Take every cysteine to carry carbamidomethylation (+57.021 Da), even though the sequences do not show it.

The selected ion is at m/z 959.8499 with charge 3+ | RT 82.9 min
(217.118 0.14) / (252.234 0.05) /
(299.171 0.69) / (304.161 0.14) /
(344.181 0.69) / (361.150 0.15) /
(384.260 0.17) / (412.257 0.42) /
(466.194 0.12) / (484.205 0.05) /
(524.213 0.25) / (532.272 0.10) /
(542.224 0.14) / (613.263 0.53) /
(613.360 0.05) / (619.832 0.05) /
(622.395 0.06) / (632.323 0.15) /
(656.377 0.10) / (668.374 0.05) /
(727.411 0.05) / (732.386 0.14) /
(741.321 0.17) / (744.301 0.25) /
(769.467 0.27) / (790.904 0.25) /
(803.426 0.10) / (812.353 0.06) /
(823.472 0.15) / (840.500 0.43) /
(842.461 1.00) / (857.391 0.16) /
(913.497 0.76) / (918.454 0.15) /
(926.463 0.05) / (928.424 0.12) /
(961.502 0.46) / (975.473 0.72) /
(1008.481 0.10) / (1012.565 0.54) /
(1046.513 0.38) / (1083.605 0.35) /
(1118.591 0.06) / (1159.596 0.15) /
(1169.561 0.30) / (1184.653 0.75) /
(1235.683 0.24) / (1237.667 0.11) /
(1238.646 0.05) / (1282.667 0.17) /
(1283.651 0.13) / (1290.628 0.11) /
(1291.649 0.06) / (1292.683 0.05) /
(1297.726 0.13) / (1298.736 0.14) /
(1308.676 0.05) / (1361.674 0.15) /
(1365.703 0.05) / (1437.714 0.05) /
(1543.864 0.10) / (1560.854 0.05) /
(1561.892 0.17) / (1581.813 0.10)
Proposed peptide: ALNLPLFAPDNAASNAITAVAPLGVEAEK, probability 99%
PTMs: none; Molecular formula: C129H209N33O41; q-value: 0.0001; From protein: Soluble hydrogenase 42 kD subunit (sll1559, P74281); Residues: 283-311; Species: Synechocystis sp.; Measured neutral mass: 2876.528 Da; Order taken from the database: A1-N3, P5-L6, P9-A12, S14-A16, P22-L23, G24-K29
Annotation:
(217.118 0.14) [?] / (252.234 0.05) [?] /
(299.171 0.69) [b3] / (304.161 0.14) [?] /
(344.181 0.69) [?] / (361.150 0.15) [?] /
(384.260 0.17) [a4] / (412.257 0.42) [b4] /
(466.194 0.12) [?] / (484.205 0.05) [?] /
(524.213 0.25) [?] / (532.272 0.10) [?] /
(542.224 0.14) [?] / (613.263 0.53) [?] /
(613.360 0.05) [?] / (619.832 0.05) [?] /
(622.395 0.06) [b6] / (632.323 0.15) [y6] /
(656.377 0.10) [?] / (668.374 0.05) [?] /
(727.411 0.05) [y7-H2O] / (732.386 0.14) [?] /
(741.321 0.17) [?] / (744.301 0.25) [?] /
(769.467 0.27) [b7] / (790.904 0.25) [?] /
(803.426 0.10) [?] / (812.353 0.06) [?] /
(823.472 0.15) [b8-NH3] / (840.500 0.43) [b8] /
(842.461 1.00) [y8] / (857.391 0.16) [?] /
(913.497 0.76) [y9] / (918.454 0.15) [?] /
(926.463 0.05) [?] / (928.424 0.12) [?] /
(961.502 0.46) [?] / (975.473 0.72) [?] /
(1008.481 0.10) [?] / (1012.565 0.54) [y10] /
(1046.513 0.38) [?] / (1083.605 0.35) [y11] /
(1118.591 0.06) [?] / (1159.596 0.15) [?] /
(1169.561 0.30) [?] / (1184.653 0.75) [y12] /
(1235.683 0.24) [?] / (1237.667 0.11) [b12] /
(1238.646 0.05) [?] / (1282.667 0.17) [?] /
(1283.651 0.13) [?] / (1290.628 0.11) [?] /
(1291.649 0.06) [b13-NH3] / (1292.683 0.05) [?] /
(1297.726 0.13) [y13] / (1298.736 0.14) [y13 isotope] /
(1308.676 0.05) [b13] / (1361.674 0.15) [?] /
(1365.703 0.05) [?] / (1437.714 0.05) [?] /
(1543.864 0.10) [?] / (1560.854 0.05) [?] /
(1561.892 0.17) [?] / (1581.813 0.10) [?]

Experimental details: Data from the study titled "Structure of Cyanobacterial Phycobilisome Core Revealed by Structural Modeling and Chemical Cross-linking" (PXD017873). Source organism: Synechocystis sp. PCC 6803 substr. GT-S. Conditions of this sample: treatment: BS3 chemical cross-linking. The peptides come from proteins digested with trypsin. Instrument = Q Exactive HF.